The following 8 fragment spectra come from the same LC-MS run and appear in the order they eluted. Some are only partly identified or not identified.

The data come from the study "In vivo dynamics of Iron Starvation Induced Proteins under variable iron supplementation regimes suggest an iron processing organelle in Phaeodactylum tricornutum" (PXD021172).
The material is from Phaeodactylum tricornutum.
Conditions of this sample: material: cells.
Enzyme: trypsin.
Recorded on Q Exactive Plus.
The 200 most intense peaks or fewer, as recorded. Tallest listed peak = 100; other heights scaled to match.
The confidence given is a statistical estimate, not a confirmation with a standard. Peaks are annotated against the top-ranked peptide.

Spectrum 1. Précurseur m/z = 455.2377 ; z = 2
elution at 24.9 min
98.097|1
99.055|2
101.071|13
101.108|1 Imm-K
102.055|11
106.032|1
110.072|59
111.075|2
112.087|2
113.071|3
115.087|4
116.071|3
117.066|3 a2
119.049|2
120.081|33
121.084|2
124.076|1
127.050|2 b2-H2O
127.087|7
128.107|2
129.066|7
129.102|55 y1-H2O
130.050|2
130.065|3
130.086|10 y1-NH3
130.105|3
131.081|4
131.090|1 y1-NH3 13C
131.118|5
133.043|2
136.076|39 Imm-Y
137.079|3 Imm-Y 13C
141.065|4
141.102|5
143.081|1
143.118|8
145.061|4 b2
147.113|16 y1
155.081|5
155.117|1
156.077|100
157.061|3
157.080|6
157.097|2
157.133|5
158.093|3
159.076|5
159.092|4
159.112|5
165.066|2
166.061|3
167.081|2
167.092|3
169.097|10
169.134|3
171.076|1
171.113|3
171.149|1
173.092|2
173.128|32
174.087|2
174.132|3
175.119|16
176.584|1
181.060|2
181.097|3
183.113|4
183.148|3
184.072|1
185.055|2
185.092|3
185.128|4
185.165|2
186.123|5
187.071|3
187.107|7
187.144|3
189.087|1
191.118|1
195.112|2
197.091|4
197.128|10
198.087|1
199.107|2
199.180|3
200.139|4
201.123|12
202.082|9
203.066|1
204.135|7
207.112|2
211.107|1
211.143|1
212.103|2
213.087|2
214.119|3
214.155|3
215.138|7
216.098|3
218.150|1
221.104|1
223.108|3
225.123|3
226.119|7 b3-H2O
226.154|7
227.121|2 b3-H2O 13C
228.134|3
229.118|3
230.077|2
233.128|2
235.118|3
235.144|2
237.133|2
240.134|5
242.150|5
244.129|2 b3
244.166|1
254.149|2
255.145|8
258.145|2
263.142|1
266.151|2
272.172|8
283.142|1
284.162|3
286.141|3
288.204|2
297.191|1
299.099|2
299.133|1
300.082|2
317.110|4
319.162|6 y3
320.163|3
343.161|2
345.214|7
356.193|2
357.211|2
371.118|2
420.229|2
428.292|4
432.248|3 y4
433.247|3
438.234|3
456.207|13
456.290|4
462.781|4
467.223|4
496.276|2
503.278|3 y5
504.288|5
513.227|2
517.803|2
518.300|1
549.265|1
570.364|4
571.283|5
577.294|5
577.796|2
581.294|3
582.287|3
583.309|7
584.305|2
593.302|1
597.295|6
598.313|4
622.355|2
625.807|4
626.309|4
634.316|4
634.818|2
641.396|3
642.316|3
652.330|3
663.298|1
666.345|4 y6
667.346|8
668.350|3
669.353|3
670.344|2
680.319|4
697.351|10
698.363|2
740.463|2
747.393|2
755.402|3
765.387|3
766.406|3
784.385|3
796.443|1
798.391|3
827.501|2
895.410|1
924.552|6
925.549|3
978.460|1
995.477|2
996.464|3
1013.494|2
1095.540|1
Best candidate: GSVYALGDK, 0.65

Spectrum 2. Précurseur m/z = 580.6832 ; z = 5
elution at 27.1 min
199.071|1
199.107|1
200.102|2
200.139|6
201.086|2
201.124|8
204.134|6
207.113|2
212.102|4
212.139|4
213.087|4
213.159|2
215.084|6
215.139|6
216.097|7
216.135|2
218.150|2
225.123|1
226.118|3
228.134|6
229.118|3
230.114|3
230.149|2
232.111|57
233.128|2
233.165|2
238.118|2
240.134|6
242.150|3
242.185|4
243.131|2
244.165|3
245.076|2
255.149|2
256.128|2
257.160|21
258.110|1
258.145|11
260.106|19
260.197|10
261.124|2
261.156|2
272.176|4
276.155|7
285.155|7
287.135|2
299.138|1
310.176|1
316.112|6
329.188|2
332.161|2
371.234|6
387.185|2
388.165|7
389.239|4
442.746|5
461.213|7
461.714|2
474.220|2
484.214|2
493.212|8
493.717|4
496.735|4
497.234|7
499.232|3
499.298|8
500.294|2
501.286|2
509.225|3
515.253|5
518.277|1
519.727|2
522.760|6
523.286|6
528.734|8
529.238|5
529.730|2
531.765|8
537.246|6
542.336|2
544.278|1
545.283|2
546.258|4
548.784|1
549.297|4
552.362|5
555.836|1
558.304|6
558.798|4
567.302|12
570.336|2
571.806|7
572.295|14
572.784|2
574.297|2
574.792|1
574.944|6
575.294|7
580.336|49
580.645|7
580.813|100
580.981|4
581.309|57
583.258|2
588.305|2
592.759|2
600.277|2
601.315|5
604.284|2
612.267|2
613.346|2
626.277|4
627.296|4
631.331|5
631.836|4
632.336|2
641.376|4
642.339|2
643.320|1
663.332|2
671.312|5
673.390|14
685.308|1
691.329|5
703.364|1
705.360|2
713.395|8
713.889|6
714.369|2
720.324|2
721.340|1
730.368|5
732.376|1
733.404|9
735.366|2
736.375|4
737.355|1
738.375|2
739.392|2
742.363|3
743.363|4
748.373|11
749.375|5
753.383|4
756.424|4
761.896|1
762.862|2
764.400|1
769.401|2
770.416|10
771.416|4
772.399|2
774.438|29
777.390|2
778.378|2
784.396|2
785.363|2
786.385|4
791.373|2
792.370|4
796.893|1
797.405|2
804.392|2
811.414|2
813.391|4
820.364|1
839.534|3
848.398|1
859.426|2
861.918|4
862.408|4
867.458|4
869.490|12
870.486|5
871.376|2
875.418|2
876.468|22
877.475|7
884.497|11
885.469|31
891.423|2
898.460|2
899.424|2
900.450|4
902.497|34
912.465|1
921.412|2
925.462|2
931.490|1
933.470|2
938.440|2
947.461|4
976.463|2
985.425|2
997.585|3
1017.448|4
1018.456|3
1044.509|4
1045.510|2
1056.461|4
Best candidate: unassigned
Part of the spectrum fits: C[Carbamidomethyl]VQTGNIELK, charge 2, m/z 581.30; its peaks: b2 260.106, y2 260.197, b3 388.165, y3 389.239, y6 673.390, y7 774.438, y8 902.497

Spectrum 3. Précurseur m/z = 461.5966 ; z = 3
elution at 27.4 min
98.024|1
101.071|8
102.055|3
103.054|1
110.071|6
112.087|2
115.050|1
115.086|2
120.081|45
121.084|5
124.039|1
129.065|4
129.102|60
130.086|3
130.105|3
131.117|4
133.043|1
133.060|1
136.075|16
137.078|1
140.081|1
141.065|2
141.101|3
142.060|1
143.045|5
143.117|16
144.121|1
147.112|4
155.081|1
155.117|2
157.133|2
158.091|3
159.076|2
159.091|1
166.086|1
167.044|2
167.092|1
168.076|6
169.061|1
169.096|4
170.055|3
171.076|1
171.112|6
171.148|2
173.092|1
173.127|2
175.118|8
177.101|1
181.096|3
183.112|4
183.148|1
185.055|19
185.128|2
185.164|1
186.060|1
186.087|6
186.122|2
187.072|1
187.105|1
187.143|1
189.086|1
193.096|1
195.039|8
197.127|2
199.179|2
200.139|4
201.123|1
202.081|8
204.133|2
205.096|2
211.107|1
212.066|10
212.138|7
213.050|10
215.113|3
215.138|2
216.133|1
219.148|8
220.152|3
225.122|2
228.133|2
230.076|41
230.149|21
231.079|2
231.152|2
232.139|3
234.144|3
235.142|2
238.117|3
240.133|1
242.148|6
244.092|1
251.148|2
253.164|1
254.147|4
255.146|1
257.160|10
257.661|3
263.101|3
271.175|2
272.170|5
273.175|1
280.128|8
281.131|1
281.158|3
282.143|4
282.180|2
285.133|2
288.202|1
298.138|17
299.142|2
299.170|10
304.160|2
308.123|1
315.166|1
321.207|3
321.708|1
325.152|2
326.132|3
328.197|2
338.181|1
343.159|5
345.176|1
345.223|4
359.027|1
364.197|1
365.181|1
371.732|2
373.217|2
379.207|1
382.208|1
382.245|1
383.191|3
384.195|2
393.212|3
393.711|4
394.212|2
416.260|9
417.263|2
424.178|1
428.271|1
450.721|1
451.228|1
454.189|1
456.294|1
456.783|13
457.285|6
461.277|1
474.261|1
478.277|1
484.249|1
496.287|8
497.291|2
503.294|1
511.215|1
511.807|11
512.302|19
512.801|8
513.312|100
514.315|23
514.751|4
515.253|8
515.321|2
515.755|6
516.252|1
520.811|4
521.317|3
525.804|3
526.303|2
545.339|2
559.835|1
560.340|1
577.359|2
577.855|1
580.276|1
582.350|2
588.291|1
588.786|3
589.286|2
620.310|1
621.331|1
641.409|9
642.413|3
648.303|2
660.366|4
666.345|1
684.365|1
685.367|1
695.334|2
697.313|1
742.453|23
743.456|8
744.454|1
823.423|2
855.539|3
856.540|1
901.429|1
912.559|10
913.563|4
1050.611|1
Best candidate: no confident match

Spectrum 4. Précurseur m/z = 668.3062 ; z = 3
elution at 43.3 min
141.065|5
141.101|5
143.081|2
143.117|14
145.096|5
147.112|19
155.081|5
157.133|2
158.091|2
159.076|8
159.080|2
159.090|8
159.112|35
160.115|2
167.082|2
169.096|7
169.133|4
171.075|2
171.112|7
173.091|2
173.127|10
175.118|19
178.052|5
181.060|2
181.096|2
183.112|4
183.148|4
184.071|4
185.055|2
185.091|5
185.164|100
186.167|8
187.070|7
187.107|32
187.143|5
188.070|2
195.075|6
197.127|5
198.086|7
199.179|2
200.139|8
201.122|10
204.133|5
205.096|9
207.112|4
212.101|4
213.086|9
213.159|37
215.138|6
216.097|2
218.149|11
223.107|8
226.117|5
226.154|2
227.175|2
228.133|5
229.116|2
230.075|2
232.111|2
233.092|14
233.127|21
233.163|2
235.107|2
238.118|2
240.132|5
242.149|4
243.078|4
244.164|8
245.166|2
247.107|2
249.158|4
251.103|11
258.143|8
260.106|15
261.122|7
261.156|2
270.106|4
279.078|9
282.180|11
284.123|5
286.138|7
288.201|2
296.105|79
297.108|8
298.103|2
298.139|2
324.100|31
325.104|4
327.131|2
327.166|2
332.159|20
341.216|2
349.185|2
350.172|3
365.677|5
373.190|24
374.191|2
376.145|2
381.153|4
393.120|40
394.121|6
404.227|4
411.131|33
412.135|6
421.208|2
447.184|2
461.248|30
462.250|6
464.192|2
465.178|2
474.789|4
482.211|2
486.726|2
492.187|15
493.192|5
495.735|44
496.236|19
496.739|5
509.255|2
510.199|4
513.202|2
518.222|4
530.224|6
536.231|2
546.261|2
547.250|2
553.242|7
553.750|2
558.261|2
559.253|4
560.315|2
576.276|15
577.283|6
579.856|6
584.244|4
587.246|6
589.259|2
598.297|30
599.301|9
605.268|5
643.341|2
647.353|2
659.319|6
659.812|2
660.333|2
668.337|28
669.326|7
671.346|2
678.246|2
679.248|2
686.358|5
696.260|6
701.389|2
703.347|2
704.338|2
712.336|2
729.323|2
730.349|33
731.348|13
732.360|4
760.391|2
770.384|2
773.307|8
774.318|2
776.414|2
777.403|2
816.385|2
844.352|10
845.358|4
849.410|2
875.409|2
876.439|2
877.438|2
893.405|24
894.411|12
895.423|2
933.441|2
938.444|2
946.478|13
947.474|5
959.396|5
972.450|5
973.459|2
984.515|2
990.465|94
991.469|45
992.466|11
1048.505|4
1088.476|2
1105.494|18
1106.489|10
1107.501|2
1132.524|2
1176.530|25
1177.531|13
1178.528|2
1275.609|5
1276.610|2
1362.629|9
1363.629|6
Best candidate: no confident match

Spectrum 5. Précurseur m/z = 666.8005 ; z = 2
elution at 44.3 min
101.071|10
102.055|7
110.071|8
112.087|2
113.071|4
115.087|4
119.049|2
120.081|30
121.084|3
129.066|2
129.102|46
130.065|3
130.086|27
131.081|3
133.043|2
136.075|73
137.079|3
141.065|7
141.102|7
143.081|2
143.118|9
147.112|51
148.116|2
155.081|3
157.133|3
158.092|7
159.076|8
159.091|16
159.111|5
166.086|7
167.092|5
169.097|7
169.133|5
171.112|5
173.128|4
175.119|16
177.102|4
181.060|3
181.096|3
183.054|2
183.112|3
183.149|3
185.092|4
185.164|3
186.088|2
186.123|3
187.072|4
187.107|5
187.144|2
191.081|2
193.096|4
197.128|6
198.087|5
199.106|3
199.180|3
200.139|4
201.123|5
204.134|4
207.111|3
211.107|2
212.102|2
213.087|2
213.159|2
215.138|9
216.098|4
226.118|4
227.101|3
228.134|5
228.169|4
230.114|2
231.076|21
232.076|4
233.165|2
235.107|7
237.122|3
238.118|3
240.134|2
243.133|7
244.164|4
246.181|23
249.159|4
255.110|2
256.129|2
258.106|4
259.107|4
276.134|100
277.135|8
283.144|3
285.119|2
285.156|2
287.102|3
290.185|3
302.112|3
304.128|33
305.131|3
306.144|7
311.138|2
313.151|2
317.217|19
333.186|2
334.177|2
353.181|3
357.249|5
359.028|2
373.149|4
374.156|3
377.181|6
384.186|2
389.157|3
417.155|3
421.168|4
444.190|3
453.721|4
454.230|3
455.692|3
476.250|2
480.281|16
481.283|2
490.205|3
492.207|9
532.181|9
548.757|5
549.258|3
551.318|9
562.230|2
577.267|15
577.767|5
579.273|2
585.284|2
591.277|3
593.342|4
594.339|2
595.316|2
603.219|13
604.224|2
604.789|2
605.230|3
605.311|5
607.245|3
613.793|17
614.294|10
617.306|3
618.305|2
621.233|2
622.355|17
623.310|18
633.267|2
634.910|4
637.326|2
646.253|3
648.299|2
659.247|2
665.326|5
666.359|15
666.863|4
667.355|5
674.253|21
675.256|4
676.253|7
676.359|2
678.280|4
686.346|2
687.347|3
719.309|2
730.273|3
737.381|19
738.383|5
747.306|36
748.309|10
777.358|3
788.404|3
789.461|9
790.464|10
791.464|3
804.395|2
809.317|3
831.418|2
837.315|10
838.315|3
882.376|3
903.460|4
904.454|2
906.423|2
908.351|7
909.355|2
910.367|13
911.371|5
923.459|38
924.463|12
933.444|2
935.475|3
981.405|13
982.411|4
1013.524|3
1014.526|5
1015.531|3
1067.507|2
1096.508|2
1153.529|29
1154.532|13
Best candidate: no peptide assigned
Part of the spectrum fits: SAPPSAPSGAPASQPVFLGTR, charge 3, m/z 665.68; its peaks: b2 159.076, y1 175.119, b3 256.129, y3 333.186, b4 353.181, y5 593.342, y7 789.461

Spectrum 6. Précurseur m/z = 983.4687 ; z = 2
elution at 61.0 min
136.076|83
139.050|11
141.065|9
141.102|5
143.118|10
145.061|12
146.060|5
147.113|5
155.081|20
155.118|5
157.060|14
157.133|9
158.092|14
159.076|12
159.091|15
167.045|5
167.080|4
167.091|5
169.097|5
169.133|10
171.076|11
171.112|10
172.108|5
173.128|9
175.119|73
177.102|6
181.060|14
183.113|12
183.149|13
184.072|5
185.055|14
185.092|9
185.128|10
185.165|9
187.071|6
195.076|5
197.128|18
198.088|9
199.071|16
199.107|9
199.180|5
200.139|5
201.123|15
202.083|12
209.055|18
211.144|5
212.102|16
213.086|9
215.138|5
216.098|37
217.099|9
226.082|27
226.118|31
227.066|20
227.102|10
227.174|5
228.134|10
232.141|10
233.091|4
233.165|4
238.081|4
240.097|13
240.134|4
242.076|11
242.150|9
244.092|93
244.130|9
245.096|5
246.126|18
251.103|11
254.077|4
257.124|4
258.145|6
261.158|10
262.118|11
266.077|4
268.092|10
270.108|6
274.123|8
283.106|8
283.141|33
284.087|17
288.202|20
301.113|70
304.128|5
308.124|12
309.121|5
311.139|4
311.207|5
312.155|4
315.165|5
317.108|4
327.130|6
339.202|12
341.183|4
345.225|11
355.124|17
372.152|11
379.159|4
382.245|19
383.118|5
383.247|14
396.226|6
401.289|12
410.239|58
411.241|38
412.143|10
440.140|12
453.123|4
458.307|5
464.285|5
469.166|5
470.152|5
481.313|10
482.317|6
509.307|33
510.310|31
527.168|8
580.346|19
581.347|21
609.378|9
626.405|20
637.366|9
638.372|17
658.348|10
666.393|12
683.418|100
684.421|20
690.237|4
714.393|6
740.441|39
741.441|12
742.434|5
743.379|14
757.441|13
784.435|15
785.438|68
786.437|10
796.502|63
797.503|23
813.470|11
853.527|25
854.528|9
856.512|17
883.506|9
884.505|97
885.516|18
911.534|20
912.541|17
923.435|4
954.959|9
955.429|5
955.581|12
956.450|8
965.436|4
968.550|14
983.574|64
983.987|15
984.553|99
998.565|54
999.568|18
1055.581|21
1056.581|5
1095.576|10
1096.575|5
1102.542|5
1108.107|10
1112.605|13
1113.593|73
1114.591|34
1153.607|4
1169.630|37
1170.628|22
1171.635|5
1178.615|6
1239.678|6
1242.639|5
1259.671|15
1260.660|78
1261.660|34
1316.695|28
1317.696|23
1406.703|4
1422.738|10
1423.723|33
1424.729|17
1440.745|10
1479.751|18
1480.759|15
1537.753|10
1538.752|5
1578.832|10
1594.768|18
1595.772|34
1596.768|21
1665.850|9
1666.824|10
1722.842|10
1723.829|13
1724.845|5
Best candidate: none found

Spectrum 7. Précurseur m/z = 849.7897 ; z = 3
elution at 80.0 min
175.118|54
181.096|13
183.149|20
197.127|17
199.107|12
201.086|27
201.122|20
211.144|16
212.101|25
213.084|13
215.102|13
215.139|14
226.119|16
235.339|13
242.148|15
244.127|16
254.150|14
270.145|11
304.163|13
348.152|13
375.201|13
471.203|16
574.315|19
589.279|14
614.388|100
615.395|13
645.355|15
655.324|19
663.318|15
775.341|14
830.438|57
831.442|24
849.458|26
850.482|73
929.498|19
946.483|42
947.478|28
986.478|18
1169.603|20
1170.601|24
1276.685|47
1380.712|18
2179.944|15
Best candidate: no reliable match

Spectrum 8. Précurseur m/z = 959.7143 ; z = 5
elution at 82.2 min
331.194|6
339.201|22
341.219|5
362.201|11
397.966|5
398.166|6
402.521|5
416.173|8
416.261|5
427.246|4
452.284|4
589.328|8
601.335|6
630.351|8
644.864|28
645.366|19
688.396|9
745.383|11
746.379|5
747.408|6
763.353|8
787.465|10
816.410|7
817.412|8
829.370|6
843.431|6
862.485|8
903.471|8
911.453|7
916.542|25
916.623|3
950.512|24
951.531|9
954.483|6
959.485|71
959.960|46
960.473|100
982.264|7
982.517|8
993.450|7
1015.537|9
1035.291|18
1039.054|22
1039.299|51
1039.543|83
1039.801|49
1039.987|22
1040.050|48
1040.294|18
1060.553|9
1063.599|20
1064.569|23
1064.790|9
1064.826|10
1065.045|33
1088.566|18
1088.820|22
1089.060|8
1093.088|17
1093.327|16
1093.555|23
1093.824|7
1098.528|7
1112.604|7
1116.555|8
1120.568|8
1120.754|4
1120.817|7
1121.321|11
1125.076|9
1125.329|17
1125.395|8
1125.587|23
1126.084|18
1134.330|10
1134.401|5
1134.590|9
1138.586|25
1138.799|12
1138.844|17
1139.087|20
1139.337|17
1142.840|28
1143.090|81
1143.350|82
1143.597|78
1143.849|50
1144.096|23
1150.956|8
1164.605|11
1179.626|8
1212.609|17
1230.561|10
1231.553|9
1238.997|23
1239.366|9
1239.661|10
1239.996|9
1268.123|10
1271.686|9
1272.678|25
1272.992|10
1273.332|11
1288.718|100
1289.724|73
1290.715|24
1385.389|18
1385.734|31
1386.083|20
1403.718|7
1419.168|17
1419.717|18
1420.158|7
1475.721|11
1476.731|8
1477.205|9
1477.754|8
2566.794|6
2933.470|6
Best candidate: no reliable match